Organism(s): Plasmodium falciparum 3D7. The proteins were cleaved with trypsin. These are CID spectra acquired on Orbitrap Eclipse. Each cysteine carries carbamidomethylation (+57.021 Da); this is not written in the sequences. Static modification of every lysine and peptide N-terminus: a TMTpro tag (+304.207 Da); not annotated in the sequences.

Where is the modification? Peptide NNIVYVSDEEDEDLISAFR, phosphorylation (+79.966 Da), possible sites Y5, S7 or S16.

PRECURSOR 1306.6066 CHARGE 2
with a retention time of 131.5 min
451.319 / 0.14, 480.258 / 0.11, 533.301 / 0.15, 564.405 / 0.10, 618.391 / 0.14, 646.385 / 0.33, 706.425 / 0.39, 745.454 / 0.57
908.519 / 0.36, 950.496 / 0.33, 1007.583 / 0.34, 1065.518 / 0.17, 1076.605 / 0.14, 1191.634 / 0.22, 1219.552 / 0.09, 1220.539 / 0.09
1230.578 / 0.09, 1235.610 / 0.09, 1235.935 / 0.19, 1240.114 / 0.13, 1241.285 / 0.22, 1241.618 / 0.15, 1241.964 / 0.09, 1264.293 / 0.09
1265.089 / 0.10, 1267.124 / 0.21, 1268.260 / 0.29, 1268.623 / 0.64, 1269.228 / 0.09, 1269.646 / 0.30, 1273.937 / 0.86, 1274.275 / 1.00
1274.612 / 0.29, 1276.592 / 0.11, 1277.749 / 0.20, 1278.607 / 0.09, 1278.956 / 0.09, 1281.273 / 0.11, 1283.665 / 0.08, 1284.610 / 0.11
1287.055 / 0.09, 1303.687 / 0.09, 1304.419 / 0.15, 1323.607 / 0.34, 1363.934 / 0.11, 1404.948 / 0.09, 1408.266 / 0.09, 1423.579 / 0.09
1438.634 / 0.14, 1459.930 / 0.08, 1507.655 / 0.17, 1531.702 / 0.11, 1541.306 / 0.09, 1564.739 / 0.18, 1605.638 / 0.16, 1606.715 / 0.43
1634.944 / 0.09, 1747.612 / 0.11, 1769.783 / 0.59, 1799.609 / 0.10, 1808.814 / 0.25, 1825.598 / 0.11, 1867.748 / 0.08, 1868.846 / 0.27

Supporting ion data: b5 at 908.519, b6 at 1007.583 and y13 at 1605.638. Fit: S7, not Y5. What is seen for y6 at 706.425, y8 at 950.496 and y11 at 1323.607 fits S7 and does not fit S16. The modification is located at S7, i.e. NNIVYVS[Phospho]DEEDEDLISAFR.

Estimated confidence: 0.99
Fragment matches:
480.26 y4
706.43 y6
950.50 y8
1065.52 y9
1323.61 y11
1438.63 y12
1605.64 y13
1867.75 y15
533.30 b2
646.39 b3
745.45 b4
908.52 b5
1007.58 b6
1507.66 y13-H3PO4
1606.72 y14-H3PO4
1769.78 y15-H3PO4
1868.85 y16-H3PO4
1076.61 b7-H3PO4
1191.63 b8-H3PO4
1564.74 b11-H3PO4
1808.81 b13-H3PO4
618.39 a3